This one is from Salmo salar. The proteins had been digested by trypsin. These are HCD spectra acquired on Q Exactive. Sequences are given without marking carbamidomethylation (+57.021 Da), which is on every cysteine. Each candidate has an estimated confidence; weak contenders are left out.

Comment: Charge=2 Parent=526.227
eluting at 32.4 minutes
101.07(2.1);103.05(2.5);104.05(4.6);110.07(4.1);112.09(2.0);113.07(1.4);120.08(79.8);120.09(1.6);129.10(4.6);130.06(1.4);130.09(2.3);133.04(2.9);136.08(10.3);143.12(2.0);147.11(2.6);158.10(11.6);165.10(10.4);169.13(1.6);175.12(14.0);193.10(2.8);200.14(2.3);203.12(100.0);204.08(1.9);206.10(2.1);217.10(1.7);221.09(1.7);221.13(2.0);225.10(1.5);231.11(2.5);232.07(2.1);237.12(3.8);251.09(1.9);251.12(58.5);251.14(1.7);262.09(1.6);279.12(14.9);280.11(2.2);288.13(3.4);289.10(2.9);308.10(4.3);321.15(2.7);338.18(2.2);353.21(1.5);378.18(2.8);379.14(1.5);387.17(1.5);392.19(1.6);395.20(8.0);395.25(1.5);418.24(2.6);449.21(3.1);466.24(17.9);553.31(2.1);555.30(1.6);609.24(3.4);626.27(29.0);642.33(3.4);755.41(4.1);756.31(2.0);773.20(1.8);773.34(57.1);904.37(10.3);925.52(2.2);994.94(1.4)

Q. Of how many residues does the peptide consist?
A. 8 amino acid residues.

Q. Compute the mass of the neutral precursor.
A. M = (m/z − 1.00728) × 2 = 1050.439 Da.

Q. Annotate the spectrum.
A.
175.12  y1
338.18  y2
395.20  y3
466.24  y4
626.27  y5
773.34  y6
387.17  y6^2
904.37  y7
279.12  b2
321.15  y2-17
378.18  y3-17
449.21  y4-17
609.24  y5-17
756.31  y6-17
251.12  a2
193.10  GY-28 internal
204.08  CA-28 internal
221.09  GY internal
232.07  CA internal
289.10  CAG internal
308.10  FC internal
379.14  FCA internal
104.05  imm M
112.09  imm R-17
120.08  imm F
133.04  imm C(cam)
136.08  imm Y

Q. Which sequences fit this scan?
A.
#1 FMFCAGYR (almost certain, 99%)